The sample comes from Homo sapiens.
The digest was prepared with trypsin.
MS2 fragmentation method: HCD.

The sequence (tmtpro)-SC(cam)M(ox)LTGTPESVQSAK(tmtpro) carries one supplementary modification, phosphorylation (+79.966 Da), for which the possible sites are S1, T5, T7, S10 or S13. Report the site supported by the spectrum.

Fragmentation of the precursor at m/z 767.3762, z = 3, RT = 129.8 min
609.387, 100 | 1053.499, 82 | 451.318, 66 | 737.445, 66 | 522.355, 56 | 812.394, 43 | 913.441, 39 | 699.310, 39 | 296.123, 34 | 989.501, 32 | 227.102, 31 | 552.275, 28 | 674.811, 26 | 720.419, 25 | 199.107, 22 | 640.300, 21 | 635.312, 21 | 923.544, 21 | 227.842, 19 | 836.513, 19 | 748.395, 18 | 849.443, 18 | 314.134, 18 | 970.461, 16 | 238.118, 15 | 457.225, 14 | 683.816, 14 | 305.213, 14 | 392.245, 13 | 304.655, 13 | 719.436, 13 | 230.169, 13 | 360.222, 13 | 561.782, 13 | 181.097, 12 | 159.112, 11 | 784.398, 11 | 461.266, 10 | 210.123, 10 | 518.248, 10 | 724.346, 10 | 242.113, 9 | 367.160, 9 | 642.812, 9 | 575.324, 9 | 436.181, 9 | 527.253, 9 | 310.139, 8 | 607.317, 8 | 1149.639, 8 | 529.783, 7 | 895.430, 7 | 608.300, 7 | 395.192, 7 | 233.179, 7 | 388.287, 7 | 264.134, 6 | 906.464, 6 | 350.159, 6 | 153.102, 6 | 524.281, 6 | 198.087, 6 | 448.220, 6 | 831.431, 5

The site is T7, and the peptide is written (tmtpro)-SC(cam)M(ox)LTGT(ph)PESVQSAK(tmtpro). Looking at b_5 at 913.441 and b_6 at 970.461, the match is with T7, not with T5. On the basis of y_8^2 at 575.324, y_6 at 923.544 and y_8 at 1149.639, the site that fits is T7, not S10. Placement on T7 fits b_3 at 699.310, b_4 at 812.394 and b_5 at 913.441; placement on S1 does not.

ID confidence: confident
Peak assignments:
| m/z | ion |
|---|---|
| 199.107 | int. PE-CO |
| 227.102 | int. PE |
| 296.123 | int. PES-H2O |
| 305.213 | cleaved tag |
| 314.134 | int. PES |
| 360.222 | y_4-H2O^2 |
| 392.245 | b_1 |
| 451.318 | y_1 |
| 522.355 | y_2 |
| 524.281 | a_2 |
| 552.275 | b_2 |
| 575.324 | y_8^2 |
| 609.387 | y_3 |
| 635.312 | b_3-CH4SO |
| 699.310 | b_3 |
| 719.436 | y_4-H2O |
| 720.419 | y_4-NH3 |
| 737.445 | y_4 |
| 748.395 | b_4-CH4SO |
| 784.398 | a_4 |
| 812.394 | b_4 |
| 836.513 | y_5 |
| 849.443 | b_5-CH4SO |
| 895.430 | b_5-H2O |
| 906.464 | b_6-CH4SO |
| 913.441 | b_5 |
| 923.544 | y_6 |
| 970.461 | b_6 |
| 1053.499 | b_7-H3PO4 |
| 1149.639 | y_8 |